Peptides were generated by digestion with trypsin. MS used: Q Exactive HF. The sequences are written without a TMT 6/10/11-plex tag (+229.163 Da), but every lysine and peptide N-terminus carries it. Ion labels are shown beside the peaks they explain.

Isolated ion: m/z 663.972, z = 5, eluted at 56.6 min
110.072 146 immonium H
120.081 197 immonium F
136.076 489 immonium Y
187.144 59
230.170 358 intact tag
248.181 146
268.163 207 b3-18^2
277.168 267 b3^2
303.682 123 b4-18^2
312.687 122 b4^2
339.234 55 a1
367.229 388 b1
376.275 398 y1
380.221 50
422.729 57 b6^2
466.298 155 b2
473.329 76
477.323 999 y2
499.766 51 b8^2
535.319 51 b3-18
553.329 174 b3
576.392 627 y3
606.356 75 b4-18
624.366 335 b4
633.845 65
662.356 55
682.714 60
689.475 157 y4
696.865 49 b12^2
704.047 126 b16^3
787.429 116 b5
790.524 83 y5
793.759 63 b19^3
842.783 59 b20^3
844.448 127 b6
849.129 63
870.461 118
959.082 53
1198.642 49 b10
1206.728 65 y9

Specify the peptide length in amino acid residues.
Length: 25 residues.

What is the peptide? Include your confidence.
- HVSAYGPGLSHGM[Oxidation]VNKPATFTIVTK (prob. 0.99)

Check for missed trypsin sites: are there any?
No, none.

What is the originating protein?
Filamin C (FLNC, A0A3Q2HZB0), residues 2026 to 2050.